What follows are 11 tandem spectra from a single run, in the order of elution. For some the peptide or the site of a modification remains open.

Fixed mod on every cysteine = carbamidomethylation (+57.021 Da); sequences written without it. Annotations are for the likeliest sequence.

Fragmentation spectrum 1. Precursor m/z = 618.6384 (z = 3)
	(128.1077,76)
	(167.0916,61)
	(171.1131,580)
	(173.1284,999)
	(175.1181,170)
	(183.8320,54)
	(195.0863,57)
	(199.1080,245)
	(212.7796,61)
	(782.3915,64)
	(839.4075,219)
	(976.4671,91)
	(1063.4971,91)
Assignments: 173.1284 = a2, 171.1131 = int(PT-28), 199.1080 = int(PT), 839.4075 = y7, 175.1181 = y1, 976.4671 = y8, 1063.4971 = y9, 782.3915 = y6, 167.0916 = int(GH-28), 195.0863 = int(GH)
What it could be: {"SIPTPTGHSHGHENNIR": 0.90}
Theoretical neutral mass: 1852.8929 Da

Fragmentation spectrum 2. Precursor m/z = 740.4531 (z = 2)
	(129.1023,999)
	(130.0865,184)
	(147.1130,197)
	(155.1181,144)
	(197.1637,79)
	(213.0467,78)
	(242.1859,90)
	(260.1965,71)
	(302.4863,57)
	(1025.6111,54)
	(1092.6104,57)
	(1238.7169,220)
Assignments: 129.1023 = y1-18, 1238.7169 = y12, 147.1130 = y1, 130.0865 = y1-17, 242.1859 = b2, 260.1965 = y2, 1025.6111 = y9
What it could be: {"KLAAAVDRPNALIK": 0.90}
Theoretical neutral mass: 1478.8933 Da

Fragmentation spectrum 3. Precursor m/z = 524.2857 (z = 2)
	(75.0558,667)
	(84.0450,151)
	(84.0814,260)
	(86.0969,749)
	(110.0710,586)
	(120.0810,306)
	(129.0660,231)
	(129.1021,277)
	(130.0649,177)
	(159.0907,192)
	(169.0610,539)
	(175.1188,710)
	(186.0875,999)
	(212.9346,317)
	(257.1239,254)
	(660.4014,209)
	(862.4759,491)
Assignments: 186.0875 = b2, 86.0969 = immonium L/I, 175.1188 = y1, 169.0610 = b2-17, 862.4759 = y8, 257.1239 = b3, 660.4014 = y6, 84.0450 = immonium Q-17
What it could be: {"GQAMATSLIR": 0.90}
Theoretical neutral mass: 1046.5543 Da

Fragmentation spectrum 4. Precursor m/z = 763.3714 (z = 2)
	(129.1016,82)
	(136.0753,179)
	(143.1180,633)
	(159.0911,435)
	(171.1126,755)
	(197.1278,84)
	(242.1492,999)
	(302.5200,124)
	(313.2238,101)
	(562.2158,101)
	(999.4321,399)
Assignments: 242.1492 = b3, 171.1126 = b2, 143.1180 = a2, 159.0911 = immonium W, 999.4321 = y8, 136.0753 = immonium Y, 562.2158 = int(PDYDA), 129.1016 = y1-18
What it could be: {"AVAVWPDYDAYQK": 0.90}
Theoretical neutral mass: 1524.7249 Da

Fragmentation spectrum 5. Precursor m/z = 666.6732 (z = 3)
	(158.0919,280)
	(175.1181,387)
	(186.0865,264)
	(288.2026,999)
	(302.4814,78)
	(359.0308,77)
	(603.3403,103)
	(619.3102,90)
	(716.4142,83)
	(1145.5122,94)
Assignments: 288.2026 = y2, 175.1181 = y1, 158.0919 = a2, 186.0865 = b2, 603.3403 = y5, 1145.5122 = b10
What it could be: {"NADLAYRDPEHLLSDLR": 0.90}
Theoretical neutral mass: 1996.9967 Da

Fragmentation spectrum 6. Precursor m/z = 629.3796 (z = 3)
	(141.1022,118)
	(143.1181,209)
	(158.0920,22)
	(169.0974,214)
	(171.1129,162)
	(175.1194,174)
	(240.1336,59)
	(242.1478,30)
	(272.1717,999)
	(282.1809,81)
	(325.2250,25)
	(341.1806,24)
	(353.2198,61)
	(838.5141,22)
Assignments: 272.1717 = y2, 169.0974 = int(AP), 143.1181 = a2, 175.1194 = y1, 171.1129 = b2, 141.1022 = int(AP-28), 282.1809 = int(PAL), 353.2198 = int(APAL), 240.1336 = int(APA), 242.1478 = b3, 341.1806 = int(KPD), 838.5141 = y7, 158.0920 = y1-17
What it could be: {"AVAPALALGNAVLLKPDPR": 0.90}
Theoretical neutral mass: 1885.1149 Da

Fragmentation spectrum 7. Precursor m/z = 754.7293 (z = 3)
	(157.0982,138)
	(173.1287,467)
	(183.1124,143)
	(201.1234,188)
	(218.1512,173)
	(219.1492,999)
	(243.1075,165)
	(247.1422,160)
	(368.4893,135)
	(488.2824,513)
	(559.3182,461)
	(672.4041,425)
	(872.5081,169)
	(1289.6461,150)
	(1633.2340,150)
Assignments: 488.2824 = y6, 173.1287 = a2, 559.3182 = y7, 672.4041 = y8, 201.1234 = b2, 243.1075 = int(AGGG), 183.1124 = b2-18
What it could be: {"VTAGTSSPLTDGATMSILAGGGAVK": 0.60}

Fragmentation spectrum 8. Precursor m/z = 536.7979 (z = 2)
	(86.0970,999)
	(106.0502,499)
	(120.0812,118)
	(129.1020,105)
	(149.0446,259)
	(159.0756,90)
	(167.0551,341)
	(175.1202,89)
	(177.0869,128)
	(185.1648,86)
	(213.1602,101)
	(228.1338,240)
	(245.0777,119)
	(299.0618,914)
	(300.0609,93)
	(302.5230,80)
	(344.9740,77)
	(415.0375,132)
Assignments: 86.0970 = immonium L/I, 106.0502 = y1, 228.1338 = b3, 177.0869 = y2, 245.0777 = int(DE), 213.1602 = int(VL), 159.0756 = y2-18, 185.1648 = int(VL-28)
What it could be: {"AGVVLDEVLAS": 0.90}
Theoretical neutral mass: 1071.5812 Da

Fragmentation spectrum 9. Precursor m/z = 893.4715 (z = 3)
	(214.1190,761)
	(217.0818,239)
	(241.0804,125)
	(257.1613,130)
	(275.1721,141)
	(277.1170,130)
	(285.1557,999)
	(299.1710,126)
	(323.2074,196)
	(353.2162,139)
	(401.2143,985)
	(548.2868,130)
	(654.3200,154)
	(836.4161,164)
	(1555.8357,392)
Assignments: 285.1557 = b3, 401.2143 = y3, 214.1190 = b2, 1555.8357 = y13, 257.1613 = a3, 299.1710 = int(NAL)
What it could be: {"VNALCPGPVNTPLLQELFAKDPER": 0.60}

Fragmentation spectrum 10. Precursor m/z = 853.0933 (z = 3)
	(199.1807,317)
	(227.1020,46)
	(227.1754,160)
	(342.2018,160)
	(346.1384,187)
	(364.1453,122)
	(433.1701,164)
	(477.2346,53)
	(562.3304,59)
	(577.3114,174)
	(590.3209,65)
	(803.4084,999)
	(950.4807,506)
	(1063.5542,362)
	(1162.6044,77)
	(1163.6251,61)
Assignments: 803.4084 = y7, 950.4807 = y8, 1063.5542 = y9, 199.1807 = a2, 577.3114 = y5, 433.1701 = int(PGYD), 342.2018 = b3, 227.1754 = b2, 590.3209 = b5, 477.2346 = int(IDFT), 227.1020 = int(PE)
What it could be: {"LIDFTPGYDTNSAVLFPETVAMR": 0.90}
Theoretical neutral mass: 2556.2570 Da

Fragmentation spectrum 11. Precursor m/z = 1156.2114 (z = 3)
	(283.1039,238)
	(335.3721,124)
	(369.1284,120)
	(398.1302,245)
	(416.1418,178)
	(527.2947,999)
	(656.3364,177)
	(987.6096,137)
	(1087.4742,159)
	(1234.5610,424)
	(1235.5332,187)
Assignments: 527.2947 = y5, 1234.5610 = y11, 398.1302 = b4-18, 283.1039 = b3-18, 416.1418 = b4, 656.3364 = y6
What it could be: {"EGNDLIAEMEEAGVFDKTALVFGQMDEPPGTR": 0.60}

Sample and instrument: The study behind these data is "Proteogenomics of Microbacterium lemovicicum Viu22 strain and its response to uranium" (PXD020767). Sample species: Microbacterium sp. LEw-1055. Experimental condition: strain: Viu22. Digestion of the proteins employed trypsin. Which instrument? Q Exactive HF.